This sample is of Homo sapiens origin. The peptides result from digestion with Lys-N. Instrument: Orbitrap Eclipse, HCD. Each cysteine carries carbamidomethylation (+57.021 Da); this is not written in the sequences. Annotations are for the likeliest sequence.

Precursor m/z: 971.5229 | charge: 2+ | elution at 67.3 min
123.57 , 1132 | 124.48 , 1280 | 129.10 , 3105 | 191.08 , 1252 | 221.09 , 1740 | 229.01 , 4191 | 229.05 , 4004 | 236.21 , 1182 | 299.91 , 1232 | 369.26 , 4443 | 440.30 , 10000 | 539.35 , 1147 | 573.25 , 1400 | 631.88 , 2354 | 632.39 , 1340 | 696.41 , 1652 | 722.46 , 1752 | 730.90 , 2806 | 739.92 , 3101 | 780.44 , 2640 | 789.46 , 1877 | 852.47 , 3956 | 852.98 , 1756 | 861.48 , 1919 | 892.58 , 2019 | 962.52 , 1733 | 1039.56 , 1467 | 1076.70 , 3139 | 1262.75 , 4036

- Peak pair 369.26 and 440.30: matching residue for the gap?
  Peak-to-peak difference 71.04; matches alanine (A), residue mass 71.04.

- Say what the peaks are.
  y2 221.09, b3 369.26, b4 440.30, b7 722.46, b9 892.58, b11 1076.70, b13 1262.75, b13++ 631.88, b14++ 696.41, b15++ 739.92, b16++ 789.46, b18++ 861.48, b16-H2O++ 780.44, b18-H2O++ 852.47, b18-NH3++ 852.98, precursor-H2O++ 962.52

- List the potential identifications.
  RIVAPGKGILAADESVGSMA
Confidence in the match: 0.99

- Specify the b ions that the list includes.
  b3, b4, b7, b9, b11, b13, b14, b15, b16 and b18.

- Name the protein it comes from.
  Fructose-bisphosphate aldolase C (ALDOC, P09972), residues 22 to 41.

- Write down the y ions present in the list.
  y2.

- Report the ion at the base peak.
  The peak at m/z 440.30 belongs to b4, i.e. the first 4 residues (RIVA), charge 1+.